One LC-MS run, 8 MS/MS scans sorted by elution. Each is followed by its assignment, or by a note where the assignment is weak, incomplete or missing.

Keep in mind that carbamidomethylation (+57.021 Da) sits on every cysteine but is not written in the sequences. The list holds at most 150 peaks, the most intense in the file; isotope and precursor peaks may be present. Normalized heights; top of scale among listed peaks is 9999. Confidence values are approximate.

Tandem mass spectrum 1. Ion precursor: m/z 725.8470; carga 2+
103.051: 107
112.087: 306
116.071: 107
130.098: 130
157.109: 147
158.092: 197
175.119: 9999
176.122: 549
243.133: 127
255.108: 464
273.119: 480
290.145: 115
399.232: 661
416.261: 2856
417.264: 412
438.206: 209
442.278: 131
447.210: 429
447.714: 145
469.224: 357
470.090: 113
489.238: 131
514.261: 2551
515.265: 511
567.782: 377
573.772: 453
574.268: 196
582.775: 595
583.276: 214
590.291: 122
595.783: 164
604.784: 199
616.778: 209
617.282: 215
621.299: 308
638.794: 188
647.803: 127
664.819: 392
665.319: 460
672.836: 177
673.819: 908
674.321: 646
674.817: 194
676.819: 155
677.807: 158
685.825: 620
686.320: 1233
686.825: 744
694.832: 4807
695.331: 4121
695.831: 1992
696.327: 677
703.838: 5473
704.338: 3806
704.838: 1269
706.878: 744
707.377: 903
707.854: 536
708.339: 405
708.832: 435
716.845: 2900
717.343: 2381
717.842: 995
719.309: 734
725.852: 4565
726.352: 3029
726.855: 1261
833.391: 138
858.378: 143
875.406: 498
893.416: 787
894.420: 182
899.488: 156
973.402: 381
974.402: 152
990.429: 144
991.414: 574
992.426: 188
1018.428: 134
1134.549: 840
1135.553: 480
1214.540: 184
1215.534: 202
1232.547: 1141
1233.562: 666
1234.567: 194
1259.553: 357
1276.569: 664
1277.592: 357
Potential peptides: no reliable match

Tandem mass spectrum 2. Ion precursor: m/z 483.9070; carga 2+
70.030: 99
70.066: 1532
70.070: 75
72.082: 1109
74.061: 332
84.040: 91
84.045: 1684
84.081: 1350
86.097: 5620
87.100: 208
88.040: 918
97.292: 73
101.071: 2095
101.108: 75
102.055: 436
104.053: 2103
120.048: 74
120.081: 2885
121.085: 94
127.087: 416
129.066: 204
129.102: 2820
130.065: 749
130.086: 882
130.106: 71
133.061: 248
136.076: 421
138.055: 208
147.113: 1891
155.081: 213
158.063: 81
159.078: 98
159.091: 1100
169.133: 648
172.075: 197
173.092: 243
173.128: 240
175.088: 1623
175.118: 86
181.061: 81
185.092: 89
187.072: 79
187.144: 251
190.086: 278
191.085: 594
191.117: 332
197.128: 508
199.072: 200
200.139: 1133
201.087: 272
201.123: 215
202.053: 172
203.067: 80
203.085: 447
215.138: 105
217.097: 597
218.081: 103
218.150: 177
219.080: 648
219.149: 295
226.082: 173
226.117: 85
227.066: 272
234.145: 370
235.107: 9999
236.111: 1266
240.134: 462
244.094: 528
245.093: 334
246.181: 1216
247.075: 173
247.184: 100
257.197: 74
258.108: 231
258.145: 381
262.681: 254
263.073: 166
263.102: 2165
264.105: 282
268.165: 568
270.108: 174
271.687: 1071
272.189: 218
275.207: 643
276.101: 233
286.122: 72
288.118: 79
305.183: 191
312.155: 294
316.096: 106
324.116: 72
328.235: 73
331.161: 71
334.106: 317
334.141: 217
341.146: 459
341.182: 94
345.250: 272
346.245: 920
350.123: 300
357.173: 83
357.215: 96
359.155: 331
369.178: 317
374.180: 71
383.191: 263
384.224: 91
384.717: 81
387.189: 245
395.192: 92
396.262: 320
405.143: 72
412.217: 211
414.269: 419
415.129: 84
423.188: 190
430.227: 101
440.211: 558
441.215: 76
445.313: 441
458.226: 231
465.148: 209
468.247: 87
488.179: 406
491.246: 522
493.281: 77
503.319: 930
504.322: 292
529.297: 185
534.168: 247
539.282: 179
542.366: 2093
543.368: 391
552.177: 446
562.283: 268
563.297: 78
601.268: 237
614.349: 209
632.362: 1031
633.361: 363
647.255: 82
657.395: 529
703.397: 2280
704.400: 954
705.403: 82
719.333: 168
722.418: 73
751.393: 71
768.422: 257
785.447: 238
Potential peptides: no reliable match
Seems to contain ions of: MAM(+15.99)DSLQDPVAKK [z=3] - 147.11 y1; 203.09 b2; 275.21 y2; 346.25 y3; 350.12 b3; 445.31 y4; 465.15 b4; 542.37 y5; 552.18 b5; 657.40 y6; 785.45 y7

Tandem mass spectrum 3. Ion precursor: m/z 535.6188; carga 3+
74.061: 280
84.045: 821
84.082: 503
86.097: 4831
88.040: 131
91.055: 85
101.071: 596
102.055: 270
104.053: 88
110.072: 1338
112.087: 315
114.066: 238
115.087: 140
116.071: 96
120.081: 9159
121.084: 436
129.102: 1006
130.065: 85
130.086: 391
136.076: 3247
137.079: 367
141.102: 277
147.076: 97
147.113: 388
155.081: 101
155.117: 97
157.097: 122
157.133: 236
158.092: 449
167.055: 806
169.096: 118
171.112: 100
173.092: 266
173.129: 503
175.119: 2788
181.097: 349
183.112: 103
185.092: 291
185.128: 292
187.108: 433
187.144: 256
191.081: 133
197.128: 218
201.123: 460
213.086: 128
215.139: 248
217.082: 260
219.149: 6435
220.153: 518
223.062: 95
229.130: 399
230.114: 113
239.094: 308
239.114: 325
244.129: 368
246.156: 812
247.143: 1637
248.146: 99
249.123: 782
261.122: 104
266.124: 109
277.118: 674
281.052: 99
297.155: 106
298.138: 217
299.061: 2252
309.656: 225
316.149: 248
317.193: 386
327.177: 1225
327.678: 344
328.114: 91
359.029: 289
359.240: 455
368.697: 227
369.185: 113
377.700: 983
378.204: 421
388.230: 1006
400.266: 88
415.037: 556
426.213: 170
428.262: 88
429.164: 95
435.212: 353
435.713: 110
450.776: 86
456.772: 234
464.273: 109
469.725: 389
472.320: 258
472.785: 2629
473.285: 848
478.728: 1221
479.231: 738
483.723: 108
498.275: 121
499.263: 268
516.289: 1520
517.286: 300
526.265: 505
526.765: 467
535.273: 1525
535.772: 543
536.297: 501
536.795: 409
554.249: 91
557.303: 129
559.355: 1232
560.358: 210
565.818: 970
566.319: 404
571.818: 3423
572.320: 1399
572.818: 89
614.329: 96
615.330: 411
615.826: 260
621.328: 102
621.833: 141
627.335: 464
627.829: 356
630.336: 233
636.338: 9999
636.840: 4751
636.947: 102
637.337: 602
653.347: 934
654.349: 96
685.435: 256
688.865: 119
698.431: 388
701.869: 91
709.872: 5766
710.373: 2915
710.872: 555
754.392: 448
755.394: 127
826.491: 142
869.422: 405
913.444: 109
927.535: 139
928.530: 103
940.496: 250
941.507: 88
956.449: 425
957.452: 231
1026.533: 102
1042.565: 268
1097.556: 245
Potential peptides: none found

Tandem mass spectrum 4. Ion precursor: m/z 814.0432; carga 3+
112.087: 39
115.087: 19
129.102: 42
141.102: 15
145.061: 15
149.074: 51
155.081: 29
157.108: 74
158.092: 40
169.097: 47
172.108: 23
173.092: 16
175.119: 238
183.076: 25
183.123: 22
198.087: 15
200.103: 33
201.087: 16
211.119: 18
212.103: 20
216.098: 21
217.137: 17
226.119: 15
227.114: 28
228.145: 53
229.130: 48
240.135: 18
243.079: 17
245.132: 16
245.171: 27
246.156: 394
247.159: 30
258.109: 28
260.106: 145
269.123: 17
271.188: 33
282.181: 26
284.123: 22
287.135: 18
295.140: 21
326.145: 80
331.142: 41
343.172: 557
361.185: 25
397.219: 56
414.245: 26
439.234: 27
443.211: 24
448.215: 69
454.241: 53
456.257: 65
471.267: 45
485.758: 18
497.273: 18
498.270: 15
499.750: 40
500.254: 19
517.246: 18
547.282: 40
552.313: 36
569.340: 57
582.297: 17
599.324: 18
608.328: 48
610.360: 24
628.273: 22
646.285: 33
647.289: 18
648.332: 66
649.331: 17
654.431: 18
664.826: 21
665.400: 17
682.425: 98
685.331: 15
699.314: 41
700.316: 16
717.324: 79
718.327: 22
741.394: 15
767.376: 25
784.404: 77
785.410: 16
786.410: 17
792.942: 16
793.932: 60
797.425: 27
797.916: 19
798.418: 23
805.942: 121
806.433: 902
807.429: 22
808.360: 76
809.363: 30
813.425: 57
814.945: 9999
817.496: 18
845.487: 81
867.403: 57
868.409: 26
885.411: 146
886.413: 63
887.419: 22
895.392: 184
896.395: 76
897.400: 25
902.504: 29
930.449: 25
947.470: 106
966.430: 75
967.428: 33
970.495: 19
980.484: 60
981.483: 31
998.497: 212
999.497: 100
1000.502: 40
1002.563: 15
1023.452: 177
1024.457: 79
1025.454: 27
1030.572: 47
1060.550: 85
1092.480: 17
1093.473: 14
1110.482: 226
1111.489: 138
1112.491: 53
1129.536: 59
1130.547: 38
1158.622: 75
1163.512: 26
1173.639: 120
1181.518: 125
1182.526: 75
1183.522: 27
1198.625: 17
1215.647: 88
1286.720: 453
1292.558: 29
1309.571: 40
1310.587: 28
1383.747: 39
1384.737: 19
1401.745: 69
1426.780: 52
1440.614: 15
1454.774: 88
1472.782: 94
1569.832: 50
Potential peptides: unassigned
Seems to contain ions of: RADILLYGQQGPAAR [z=2] - 175.12 y1; 228.15 b2; 246.16 y2; 343.17 b3; 414.25 y4; 456.26 b4; 471.27 y5; 569.34 b5; 599.32 y6; 682.43 b6; 784.40 y8; 845.49 b7; 902.50 b8; 947.47 y9; 1030.57 b9; 1060.55 y10; 1158.62 b10; 1173.64 y11; 1215.65 b11; 1286.72 y12; 1401.75 y13; 1454.77 b14; 1472.78 y14

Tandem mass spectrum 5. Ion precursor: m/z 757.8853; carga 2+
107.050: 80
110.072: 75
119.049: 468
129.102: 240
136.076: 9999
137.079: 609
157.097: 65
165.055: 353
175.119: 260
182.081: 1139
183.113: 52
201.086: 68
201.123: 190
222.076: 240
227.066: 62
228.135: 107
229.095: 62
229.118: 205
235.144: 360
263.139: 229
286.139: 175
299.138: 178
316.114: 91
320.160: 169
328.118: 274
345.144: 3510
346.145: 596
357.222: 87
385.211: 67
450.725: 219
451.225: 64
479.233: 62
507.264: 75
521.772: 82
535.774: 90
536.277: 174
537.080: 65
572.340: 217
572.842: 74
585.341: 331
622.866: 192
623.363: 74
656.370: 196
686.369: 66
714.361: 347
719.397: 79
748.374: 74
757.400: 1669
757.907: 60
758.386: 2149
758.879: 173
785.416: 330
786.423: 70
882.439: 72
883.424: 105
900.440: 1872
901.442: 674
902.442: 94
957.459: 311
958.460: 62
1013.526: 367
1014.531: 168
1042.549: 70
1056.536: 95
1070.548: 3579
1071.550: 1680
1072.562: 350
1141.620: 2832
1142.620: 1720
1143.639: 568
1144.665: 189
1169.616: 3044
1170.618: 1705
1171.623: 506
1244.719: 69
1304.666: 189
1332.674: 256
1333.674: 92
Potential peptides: {"(+42.01)-M(+15.99)RVAPGPTLETER": "40%"}
What each peak is: 175.12 y1; 748.37 y6; 1070.55 y10; 535.77 y10++; 1169.62 y11; 1071.55 y10 isotope; 1072.56 y10 2nd isotope; 1170.62 y11 isotope; 1171.62 y11 2nd isotope

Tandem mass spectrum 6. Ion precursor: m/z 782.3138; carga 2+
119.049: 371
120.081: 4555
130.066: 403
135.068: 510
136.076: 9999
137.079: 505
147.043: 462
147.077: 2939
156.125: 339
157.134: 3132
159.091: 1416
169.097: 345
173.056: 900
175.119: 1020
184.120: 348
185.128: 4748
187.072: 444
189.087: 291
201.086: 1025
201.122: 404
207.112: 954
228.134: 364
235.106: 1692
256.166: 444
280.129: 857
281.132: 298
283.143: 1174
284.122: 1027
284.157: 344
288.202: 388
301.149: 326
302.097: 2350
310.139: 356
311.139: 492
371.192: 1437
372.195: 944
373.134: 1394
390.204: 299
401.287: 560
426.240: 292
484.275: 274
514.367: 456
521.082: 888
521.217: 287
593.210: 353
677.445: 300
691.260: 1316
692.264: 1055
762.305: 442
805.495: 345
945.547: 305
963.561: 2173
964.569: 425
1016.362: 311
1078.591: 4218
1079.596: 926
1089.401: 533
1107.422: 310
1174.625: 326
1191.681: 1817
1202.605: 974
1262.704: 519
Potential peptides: no reliable match

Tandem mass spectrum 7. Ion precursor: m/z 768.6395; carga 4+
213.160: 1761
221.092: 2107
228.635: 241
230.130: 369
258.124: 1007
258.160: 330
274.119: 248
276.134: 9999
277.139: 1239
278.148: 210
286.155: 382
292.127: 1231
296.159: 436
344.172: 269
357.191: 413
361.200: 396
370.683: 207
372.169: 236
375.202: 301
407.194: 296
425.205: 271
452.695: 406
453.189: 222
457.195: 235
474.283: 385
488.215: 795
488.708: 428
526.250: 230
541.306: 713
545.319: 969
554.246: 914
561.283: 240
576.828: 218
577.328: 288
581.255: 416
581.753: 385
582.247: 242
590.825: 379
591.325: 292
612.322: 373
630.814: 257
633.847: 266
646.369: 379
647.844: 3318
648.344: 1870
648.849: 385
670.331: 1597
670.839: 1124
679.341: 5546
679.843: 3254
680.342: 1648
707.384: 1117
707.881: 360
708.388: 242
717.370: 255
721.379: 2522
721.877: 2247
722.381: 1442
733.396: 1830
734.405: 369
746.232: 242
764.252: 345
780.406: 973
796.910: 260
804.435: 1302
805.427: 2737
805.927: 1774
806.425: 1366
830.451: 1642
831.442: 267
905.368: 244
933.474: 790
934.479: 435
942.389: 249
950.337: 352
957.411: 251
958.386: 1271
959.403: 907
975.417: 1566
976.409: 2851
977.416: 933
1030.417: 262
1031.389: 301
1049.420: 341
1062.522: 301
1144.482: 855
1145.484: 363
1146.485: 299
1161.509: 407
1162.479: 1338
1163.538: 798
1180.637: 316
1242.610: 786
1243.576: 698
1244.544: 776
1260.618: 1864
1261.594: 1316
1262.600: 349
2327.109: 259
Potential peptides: no peptide assigned

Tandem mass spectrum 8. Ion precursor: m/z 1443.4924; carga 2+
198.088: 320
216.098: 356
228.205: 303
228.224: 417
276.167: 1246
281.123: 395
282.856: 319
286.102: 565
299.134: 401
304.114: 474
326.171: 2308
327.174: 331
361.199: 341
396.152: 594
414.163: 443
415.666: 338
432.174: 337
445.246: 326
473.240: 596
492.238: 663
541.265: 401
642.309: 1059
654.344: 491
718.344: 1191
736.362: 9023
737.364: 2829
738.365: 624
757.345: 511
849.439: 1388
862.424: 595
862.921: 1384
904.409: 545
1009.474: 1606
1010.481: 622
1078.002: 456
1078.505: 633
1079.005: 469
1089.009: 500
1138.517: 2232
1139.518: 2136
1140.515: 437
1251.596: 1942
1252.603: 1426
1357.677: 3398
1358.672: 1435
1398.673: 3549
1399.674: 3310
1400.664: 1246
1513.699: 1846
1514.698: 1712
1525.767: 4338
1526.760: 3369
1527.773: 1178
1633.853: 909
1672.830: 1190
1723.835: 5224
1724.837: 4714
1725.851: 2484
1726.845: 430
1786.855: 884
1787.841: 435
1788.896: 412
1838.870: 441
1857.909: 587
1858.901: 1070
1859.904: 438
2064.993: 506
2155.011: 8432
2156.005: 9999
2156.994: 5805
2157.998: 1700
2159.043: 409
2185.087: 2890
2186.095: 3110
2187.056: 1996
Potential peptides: unidentified

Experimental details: The sample is from Caulobacter vibrioides. Sample details: strain: NA1000 derivative; material: cells; extract: anti-FLAG co-immunoprecipitation after formaldehyde crosslinking. The digestion used trypsin. The fragmentation method was HCD, and the measurements were made on Q Exactive Plus.